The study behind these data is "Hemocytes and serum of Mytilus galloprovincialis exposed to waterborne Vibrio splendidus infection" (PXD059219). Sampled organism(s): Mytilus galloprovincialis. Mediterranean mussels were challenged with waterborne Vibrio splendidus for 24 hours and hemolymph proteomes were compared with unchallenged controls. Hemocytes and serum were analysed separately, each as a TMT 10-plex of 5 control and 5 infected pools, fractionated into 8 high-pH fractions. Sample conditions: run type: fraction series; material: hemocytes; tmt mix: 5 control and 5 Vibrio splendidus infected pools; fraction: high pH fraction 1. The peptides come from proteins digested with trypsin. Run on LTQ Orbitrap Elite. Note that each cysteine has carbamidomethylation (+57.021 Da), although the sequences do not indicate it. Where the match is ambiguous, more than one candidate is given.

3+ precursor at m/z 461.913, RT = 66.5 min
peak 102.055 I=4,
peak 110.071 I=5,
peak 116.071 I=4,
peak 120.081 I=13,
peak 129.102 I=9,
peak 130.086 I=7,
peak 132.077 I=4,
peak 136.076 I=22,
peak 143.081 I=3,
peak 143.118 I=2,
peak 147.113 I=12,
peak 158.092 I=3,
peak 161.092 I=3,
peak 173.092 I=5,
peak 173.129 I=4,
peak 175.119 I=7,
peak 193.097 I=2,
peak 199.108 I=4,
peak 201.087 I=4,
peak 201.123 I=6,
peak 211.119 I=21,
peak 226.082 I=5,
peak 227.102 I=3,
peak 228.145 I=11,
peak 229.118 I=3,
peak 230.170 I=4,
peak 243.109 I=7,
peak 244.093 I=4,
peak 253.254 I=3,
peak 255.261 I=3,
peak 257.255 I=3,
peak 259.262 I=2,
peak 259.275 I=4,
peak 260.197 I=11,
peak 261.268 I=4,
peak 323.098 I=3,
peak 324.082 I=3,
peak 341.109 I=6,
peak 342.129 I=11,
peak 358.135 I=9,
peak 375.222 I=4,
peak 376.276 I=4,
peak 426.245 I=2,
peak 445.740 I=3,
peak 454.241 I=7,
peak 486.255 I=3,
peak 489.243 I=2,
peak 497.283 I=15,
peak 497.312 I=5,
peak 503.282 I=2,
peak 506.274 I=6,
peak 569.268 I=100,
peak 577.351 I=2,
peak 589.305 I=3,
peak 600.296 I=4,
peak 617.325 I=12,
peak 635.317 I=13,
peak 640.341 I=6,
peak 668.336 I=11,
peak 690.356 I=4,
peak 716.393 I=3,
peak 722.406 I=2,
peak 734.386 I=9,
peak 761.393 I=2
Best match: ARPEDVVNQDLK
Reliability: 99%
Also possible: none
PTMs: none
Molecular formula: C58H98N18O21
Monoisotopic mass: 1382.7154 Da
Intensity explained: 59%
Bond coverage: 9 of 11
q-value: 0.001
Precursor neutral mass: 1382.717 Da
Stretches of unproven order: A1-R2, P3-E4
Marked peaks:
peak 102.055 I=4 = Imm-E,
peak 110.071 I=5 = n/a,
peak 116.071 I=4 = n/a,
peak 120.081 I=13 = n/a,
peak 129.102 I=9 = y1-18,
peak 130.086 I=7 = y1-17,
peak 132.077 I=4 = n/a,
peak 136.076 I=22 = n/a,
peak 143.081 I=3 = n/a,
peak 143.118 I=2 = n/a,
peak 147.113 I=12 = y1,
peak 158.092 I=3 = n/a,
peak 161.092 I=3 = n/a,
peak 173.092 I=5 = n/a,
peak 173.129 I=4 = n/a,
peak 175.119 I=7 = n/a,
peak 193.097 I=2 = n/a,
peak 199.108 I=4 = internal PE-28,
peak 201.087 I=4 = n/a,
peak 201.123 I=6 = internal DL-28,
peak 211.119 I=21 = b2-17,
peak 226.082 I=5 = n/a,
peak 227.102 I=3 = internal PE,
peak 228.145 I=11 = b2,
peak 229.118 I=3 = internal DL,
peak 230.170 I=4 = n/a,
peak 243.109 I=7 = internal NQ,
peak 244.093 I=4 = internal QD,
peak 253.254 I=3 = n/a,
peak 255.261 I=3 = n/a,
peak 257.255 I=3 = n/a,
peak 259.262 I=2 = n/a,
peak 259.275 I=4 = n/a,
peak 260.197 I=11 = y2,
peak 261.268 I=4 = n/a,
peak 323.098 I=3 = n/a,
peak 324.082 I=3 = n/a,
peak 341.109 I=6 = n/a,
peak 342.129 I=11 = internal PED,
peak 358.135 I=9 = internal NQD,
peak 375.222 I=4 = y3,
peak 376.276 I=4 = n/a,
peak 426.245 I=2 = a4,
peak 445.740 I=3 = n/a,
peak 454.241 I=7 = b4,
peak 486.255 I=3 = y4-17,
peak 489.243 I=2 = n/a,
peak 497.283 I=15 = n/a,
peak 497.312 I=5 = n/a,
peak 503.282 I=2 = y4,
peak 506.274 I=6 = n/a,
peak 569.268 I=100 = b5,
peak 577.351 I=2 = n/a,
peak 589.305 I=3 = n/a,
peak 600.296 I=4 = y5-17,
peak 617.325 I=12 = y5,
peak 635.317 I=13 = n/a,
peak 640.341 I=6 = a6,
peak 668.336 I=11 = b6,
peak 690.356 I=4 = n/a,
peak 716.393 I=3 = y6,
peak 722.406 I=2 = n/a,
peak 734.386 I=9 = n/a,
peak 761.393 I=2 = n/a